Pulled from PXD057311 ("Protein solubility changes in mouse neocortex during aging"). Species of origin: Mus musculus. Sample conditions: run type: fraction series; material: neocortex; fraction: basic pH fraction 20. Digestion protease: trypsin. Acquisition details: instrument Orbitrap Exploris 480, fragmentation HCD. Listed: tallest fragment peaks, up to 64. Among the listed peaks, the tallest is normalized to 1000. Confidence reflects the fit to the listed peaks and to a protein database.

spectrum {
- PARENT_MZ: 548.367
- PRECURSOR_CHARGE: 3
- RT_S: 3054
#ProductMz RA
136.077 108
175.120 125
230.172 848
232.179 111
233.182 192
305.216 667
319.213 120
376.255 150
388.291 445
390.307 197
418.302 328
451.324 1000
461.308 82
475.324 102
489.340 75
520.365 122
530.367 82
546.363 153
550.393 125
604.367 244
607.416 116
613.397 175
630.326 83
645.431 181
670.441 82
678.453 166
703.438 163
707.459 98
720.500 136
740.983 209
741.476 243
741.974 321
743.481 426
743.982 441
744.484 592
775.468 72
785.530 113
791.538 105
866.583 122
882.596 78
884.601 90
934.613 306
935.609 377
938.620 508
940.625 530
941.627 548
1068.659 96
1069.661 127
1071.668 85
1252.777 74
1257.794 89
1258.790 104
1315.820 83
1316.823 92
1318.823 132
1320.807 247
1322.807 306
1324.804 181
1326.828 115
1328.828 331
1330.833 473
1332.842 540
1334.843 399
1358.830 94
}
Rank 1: (tmtpro)-IGEVGK(tmtpro)K(tmtpro)
ID confidence: strong, 95%
Mods: a TMTpro tag on the N-terminus, a TMTpro tag on K6 and a TMTpro tag on K7 | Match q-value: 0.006 | Protein match: TBC1 domain family member 9B (Tbc1d9b, Q5SVR0) | Residues: 1064-1070 | Precursor neutral mass: 1642.079 Da | Order taken from the database: G5-K6
Fragment matches: whole tag = 305.216, a1+ = 390.307, b1+ = 418.302, y1+ = 451.324, b2+ = 475.324, y4++ = 520.365, b3+ = 604.367, y6++ = 613.397, b4+ = 703.438